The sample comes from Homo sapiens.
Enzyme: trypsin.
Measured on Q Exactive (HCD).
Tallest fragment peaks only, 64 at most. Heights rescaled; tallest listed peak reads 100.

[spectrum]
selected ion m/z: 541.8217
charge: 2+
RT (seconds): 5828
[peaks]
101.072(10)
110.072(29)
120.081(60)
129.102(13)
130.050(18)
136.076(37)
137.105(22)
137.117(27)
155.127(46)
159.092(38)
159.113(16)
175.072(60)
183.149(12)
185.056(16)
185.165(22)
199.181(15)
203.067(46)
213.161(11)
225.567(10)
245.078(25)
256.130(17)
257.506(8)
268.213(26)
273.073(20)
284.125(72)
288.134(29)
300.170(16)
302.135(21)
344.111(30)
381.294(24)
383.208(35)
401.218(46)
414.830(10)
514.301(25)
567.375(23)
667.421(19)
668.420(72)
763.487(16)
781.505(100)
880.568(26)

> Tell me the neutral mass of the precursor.
The calculation (m/z − 1.00728) × 2 returns 1081.629 Da.

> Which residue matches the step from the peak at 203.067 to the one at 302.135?
The difference is 99.068, which corresponds to valine (V), residue mass 99.068.

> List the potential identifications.
DSVLTWLLK[Label:13C(6)15N(2)] [0.99]

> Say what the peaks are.
y1-H2O (137.12), y1 (155.13), imm. W (159.09), a2 (175.07), b2-H2O (185.06), VL-CO internal (185.17), b2 (203.07), VL internal (213.16), y2 (268.21), b3-H2O (284.13), TW internal (288.13), WL internal (300.17), b3 (302.14), y3 (381.29), LTW-H2O internal (383.21), LTW internal (401.22), LTWL internal (514.30), y4 (567.38), y5 (668.42), y6-H2O (763.49), y6 (781.51), y7 (880.57)

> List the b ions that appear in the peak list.
b2 and b3.

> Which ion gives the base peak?
m/z 781.505 is assigned as y6, that is, the last 6 residues (LTWLLK), charge 1+.